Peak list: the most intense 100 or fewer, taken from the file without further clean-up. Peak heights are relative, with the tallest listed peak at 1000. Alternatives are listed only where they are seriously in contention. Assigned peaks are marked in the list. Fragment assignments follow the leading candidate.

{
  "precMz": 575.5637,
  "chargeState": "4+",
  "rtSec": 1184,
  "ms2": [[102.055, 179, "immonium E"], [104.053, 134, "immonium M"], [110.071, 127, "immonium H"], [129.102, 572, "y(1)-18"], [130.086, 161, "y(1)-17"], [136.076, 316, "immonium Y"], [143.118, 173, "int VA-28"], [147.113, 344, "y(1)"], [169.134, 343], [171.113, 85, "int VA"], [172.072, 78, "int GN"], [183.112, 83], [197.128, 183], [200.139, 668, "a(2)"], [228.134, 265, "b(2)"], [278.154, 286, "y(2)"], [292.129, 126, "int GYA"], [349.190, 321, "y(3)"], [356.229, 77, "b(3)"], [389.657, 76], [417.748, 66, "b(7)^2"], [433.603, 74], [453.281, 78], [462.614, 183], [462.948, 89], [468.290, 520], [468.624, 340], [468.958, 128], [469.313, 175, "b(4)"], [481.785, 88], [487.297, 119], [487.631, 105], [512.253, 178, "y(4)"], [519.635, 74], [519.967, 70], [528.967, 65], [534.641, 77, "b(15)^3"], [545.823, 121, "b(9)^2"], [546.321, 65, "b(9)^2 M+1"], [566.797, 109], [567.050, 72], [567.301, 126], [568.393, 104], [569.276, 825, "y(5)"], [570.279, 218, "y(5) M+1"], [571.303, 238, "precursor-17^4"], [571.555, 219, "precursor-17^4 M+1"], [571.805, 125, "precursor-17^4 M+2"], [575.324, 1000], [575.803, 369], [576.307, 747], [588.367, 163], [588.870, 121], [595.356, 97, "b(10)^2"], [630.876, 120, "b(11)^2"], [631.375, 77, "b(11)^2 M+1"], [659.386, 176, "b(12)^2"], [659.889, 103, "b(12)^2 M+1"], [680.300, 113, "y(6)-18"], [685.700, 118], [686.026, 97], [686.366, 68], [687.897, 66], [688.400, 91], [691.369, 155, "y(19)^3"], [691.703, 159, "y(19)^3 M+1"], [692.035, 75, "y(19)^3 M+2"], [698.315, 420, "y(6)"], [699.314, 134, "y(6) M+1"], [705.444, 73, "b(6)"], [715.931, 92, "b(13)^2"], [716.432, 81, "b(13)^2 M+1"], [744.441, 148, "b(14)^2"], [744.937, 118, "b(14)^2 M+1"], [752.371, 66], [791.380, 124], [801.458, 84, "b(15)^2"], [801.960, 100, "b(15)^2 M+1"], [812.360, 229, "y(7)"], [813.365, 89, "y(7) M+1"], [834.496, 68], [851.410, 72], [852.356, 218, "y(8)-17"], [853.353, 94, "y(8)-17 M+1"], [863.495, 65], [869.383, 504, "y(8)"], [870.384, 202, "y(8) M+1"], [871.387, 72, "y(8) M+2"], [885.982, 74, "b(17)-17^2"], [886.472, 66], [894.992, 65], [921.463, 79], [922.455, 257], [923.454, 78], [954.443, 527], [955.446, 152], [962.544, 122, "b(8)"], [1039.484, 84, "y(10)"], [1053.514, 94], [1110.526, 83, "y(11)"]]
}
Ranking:
* NLKIVHEQKVAGLGNEGYAMK (99%)
Theoretical neutral mass: 2298.2154 Da
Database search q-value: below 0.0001
Taxon: Akkermansia muciniphila
Neutral mass: 2298.226 Da
Order not fixed by the main ion series: N1-L2, V5-H6

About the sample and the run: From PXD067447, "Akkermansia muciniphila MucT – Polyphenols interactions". The sample analysed here came from Akkermansia muciniphila ATCC BAA-835. Recorded for this sample: strain: MucT (ATCC BAA-835); material: cells; medium: basal medium; treatment: vehicle control; time: 12 h. The peptides result from digestion with trypsin. Tandem mass spectra were obtained on Orbitrap Exploris 480 by means of HCD fragmentation.